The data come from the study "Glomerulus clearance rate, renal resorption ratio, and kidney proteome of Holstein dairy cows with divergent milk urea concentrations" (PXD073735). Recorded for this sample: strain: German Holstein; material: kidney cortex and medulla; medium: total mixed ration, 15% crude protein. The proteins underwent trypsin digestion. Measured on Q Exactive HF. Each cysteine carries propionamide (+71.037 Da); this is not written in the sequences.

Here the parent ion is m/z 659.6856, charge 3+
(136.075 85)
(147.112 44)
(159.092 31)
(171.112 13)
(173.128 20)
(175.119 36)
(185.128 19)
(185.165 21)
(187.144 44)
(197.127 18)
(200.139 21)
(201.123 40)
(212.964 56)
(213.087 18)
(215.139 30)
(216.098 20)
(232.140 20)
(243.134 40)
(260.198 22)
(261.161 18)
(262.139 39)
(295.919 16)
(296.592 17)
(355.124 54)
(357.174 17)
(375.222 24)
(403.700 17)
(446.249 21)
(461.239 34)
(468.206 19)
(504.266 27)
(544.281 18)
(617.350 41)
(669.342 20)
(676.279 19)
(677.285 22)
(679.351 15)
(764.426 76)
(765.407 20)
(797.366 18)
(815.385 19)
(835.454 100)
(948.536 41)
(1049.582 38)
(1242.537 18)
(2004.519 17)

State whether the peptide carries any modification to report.
No modifications to list.

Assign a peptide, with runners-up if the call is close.
1. EENLETVLTLAFLEIDK (confidence 99%)

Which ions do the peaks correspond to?
147.112 is y(1), 262.139 is y(2), 355.124 is b(3)-H2O, 357.174 is ENL internal, 375.222 is y(3), 461.239 is AFLE internal, 468.206 is b(4)-H2O, 504.266 is y(4), 617.350 is y(5), 764.426 is y(6), 797.366 is b(7)-H2O, 815.385 is b(7), 835.454 is y(7), 948.536 is y(8), 1049.582 is y(9)